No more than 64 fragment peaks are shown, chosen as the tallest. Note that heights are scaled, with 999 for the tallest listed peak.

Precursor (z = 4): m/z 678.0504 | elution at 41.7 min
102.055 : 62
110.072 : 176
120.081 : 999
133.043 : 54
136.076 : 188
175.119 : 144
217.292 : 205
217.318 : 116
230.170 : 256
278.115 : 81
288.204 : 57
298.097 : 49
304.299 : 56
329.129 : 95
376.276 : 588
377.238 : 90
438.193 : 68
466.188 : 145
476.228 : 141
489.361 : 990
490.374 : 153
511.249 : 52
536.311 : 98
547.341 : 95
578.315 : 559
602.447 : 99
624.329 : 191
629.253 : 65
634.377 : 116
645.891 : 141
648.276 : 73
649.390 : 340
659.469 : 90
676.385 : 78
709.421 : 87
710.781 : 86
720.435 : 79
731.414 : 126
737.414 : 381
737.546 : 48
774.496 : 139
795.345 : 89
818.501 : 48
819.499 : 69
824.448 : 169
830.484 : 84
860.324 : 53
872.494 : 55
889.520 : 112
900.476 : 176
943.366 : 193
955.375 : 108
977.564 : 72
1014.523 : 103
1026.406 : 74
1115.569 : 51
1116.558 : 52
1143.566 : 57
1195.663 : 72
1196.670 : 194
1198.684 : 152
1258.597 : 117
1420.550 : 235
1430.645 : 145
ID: [+229.1629]-GFSGVFPAC[+57.0215]HPC[+57.0215]HAC[+57.0215]FGDWDR
Chance of being right: 0.90
Also possible: none found
Calculated monoisotopic mass: 2708.1674 Da
Error: +1.9 ppm
Matched intensity: 36%
Backbone bonds with an ion: 9 of 20
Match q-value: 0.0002
From protein: Laminin subunit beta-2 (Lamb2, P15800)
Protein's organism: Rattus norvegicus
Precursor neutral mass: 2708.172 Da
Residues the ladder does not order: G1-G4, V5-F6, P7-H10, P11-H13, G17-D18, W19-D20
Peak labels: 110.072 [immonium H]; 120.081 [immonium F]; 133.043 [immonium C(cam)]; 175.119 [y1]; 230.170 [tag ion]; 329.129 [int(PAC[+57.0215])]; 466.188 [int(PAC[+57.0215]H)]; 476.228 [y3]; 578.315 [b4]; 629.253 [y15(3+)]; 648.276 [y5]; 710.781 [y11(2+)]; 795.345 [y6]; 824.448 [b6]; 943.366 [y15(2+)]; 955.375 [y7]; 1026.406 [y8]; 1420.550 [y11]
Likely interfering peptide: [+229.1629]-FSAVALC[+57.0215]K[+229.1629], charge 2, m/z 677.40; its peaks: 376.276 [y1]; 536.311 [y2]; 634.377 [b4]; 649.390 [y3]; 818.501 [b6]; 819.499 [y5]; 977.564 [y7]

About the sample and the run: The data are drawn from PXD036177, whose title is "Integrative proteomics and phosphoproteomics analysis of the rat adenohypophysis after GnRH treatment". The origin of the sample is Rattus norvegicus. Sample details: material: adenohypophysis; multiplexed conditions: negative control and GnRH (gonadorelin) treated. Proteolysis was carried out with trypsin. Peptides were fragmented with HCD and the spectra were recorded on Q Exactive HF.